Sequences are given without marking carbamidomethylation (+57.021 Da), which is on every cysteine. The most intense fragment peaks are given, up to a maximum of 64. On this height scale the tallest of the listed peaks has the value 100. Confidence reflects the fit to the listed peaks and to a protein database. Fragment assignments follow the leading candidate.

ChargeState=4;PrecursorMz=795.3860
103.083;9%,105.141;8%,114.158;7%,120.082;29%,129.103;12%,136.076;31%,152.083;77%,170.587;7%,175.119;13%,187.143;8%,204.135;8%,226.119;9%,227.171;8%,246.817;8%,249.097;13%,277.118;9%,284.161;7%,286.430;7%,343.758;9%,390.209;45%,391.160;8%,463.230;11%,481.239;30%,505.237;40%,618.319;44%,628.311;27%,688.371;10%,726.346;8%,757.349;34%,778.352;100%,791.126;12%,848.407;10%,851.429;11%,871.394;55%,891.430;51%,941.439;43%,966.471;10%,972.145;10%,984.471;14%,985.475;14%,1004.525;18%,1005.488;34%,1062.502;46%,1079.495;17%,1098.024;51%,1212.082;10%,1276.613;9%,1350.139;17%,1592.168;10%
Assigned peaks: 778.352 [y6+] | 152.083 [a1+] | 871.394 [b7+] | 891.430 [y7+] | 1098.024 [y18++] | 1062.502 [y17++] | 390.209 [y3+] | 618.319 [y5+] | 941.439 [y15++] | 505.237 [y4+] | 1005.488 [y16++] | 757.349 [b6+] | 136.076 [immonium Y] | 481.239 [b4+] | 120.082 [immonium F] | 628.311 [b5+] | 1004.525 [y8+] | 1079.495 [b18-NH3++] | 985.475 [b8+ isotope] | 984.471 [b8+] | 249.097 [b2-H2O+] | 175.119 [y1+] | 791.126 [precursor-NH3++++] | 463.230 [b4-H2O+] | 966.471 [b8-H2O+] | 848.407 [y13++] | 277.118 [int FE] | 391.160 [int FEN]
Plausible peptides:
#1 [Acetyl]-HSTIFENLANKADRDQYELLCLDNTR, probability 85%
Chemical formula: C135H212N40O47S; Monoisotopic mass: 3177.5149 Da; Error: -0.0 ppm; Matched intensity: 82%; Species: Homo sapiens; Order taken from the database: H1-I4, A12-D13, R14-E18, N24-T25

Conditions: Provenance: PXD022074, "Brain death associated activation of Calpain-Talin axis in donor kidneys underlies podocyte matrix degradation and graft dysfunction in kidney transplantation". The sample is from Homo sapiens. Conditions of this sample: run type: fraction series; material: kidney cortex biopsy, pooled; fraction: gel slice 09. Digestion enzyme: trypsin. The peptides were measured on Q Exactive HF.